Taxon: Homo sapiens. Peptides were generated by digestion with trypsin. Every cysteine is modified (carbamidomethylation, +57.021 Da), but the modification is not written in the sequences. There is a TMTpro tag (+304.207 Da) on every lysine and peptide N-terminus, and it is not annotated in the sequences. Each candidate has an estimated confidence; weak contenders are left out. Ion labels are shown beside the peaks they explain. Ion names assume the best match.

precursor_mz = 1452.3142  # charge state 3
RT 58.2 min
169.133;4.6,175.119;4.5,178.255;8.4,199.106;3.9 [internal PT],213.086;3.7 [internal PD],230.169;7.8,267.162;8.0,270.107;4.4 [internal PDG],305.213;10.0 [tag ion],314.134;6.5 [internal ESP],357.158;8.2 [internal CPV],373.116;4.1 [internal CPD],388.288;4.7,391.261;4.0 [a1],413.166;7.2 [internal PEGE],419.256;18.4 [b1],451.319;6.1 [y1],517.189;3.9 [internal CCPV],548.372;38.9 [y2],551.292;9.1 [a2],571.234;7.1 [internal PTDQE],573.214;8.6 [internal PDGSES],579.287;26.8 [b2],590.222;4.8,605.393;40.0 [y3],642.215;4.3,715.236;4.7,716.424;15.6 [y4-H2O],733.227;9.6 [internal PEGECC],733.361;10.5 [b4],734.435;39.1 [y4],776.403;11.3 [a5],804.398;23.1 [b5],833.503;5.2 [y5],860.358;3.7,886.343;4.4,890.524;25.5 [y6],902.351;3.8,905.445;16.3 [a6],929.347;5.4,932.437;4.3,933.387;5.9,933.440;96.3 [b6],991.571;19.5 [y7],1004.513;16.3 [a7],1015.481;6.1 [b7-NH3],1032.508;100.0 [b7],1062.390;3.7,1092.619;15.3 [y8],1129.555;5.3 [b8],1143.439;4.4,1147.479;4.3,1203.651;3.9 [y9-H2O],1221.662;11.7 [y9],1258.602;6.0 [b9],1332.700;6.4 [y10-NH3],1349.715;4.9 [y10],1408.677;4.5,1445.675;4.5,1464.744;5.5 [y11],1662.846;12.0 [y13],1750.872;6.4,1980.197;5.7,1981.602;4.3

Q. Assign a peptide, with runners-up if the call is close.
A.
1) NCPGAEVPEGECCPVCPDGSESPTDQETTGVEGPK (secure)

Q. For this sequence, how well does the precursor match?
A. theoretical_mz=1452.3162; error=-1.4 ppm.

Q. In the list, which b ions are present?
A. b1, b2, b4, b5, b6, b7, b8 and b9.

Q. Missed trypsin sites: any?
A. It has none.

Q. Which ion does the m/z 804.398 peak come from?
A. The ion b5 accounts for m/z 804.398: the first 5 residues (NCPGA), charge 1+.